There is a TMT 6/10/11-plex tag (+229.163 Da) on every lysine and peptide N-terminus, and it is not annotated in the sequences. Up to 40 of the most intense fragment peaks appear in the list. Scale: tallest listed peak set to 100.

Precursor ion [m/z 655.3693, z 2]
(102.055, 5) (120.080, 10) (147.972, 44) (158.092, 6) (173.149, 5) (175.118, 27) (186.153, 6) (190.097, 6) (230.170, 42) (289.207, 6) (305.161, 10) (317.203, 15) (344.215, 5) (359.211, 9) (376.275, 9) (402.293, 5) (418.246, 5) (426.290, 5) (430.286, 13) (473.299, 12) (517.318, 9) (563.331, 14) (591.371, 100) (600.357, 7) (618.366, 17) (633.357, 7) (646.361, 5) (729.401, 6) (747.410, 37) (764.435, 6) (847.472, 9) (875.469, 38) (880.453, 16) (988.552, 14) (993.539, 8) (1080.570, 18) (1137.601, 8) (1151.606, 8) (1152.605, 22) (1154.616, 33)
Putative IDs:
- SLSTEQLFR (firm)
Molecular formula: C55[13C]4H97N14[15N]O18; Calculated mass: 1308.7241 Da; Error: -0.0 ppm; Cleavages seen: 8 of 8; Residues the ladder does not order: none
Matched peaks:
175.118 y1
563.331 y4
880.453 y7
993.539 y8
317.203 b1
430.286 b2
517.318 b3
618.366 b4
747.410 b5
875.469 b6
988.552 b7
158.092 y1-17
305.161 y2-17
418.246 y3-17
600.357 b4-18
729.401 b5-18
289.207 a1
402.293 a2
847.472 a6
646.361 parent-18^2
102.055 Imm-E
120.080 Imm-F
230.170 intact tag

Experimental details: Sampled organism(s): Canis lupus familiaris. Experimental condition: strain: MDCK-II. Proteins were subjected to digestion with trypsin. Spectra from Orbitrap Fusion Lumos.